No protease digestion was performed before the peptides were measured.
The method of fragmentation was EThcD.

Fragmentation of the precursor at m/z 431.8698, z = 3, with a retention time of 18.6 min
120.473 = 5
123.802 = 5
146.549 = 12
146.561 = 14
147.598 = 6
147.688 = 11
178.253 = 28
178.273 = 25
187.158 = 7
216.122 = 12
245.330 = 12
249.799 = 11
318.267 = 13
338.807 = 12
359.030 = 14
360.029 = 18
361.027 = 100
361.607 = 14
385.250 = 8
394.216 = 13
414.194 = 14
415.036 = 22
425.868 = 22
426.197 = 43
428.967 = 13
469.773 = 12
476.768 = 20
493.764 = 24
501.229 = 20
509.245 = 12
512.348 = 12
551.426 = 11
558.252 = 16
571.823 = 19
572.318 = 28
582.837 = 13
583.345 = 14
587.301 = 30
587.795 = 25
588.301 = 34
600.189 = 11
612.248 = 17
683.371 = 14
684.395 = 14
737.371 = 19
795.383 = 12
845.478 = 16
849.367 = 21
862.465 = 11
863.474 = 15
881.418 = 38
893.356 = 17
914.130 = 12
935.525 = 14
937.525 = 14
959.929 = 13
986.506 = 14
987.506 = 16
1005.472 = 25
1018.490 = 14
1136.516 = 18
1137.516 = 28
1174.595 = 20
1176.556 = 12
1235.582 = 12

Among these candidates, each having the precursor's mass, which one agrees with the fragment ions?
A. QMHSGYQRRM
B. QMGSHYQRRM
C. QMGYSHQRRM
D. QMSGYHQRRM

Choice A, QMHSGYQRRM. Matched b, y, c and z ions by option: 8 for A, 5 for B, 3 for C and 3 for D.

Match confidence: very high
Peak identities: z5 = 737.37 | z7 = 881.42 | z8 = 1018.49 | c3 = 414.19 | c4 = 501.23 | c5 = 558.25 | c7 = 849.37 | c8 = 1005.47 | y8-17^2 = 509.25 | p-18^3 = 425.87 | p-17^3 = 426.20